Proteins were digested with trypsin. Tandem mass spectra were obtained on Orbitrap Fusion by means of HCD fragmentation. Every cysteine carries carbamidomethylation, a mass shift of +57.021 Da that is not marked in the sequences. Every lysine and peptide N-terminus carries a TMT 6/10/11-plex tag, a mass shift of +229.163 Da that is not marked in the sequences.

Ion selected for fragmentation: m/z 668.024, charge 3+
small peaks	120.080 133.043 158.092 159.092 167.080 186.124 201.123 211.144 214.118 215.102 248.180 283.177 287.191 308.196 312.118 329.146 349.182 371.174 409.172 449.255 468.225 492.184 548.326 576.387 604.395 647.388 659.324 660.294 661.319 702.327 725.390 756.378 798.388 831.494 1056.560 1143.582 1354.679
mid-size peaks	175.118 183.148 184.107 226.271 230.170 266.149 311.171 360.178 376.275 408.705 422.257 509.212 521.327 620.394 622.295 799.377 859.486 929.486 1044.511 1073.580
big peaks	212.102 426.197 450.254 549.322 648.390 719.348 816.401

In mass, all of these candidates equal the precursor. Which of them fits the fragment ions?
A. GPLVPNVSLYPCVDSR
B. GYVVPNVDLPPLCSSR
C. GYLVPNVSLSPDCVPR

(B)

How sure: 0.99
Identified fragments: 133.043: C(cam) immonium; 158.092: y1-NH3+; 175.118: y1+; 183.148: LP-CO internal; 184.107: PN-CO internal; 186.124: NV-CO internal; 211.144: LP internal; 212.102: PN internal; 214.118: NV internal; 215.102: VD internal; 230.170: tag ion; 287.191: b1+; 308.196: LPP internal; 311.171: VPN internal; 329.146: NVD internal; 349.182: y3+; 360.178: y6++; 371.174: PLC internal; 408.705: y7++; 422.257: a2+; 426.197: PNVD internal; 450.254: b2+; 468.225: PPLC internal; 492.184: y4-NH3+; 509.212: y4+; 521.327: a3+; 549.322: b3+; 620.394: a4+; 622.295: y5+; 648.390: b4+; 702.327: y6-NH3+; 719.348: y6+; 798.388: y7-H2O+; 799.377: y7-NH3+; 816.401: y7+; 831.494: a6+; 859.486: b6+; 929.486: y8+; 1044.511: y9+; 1056.560: b8-NH3+; 1073.580: b8+; 1143.582: y10+; 1354.679: y12+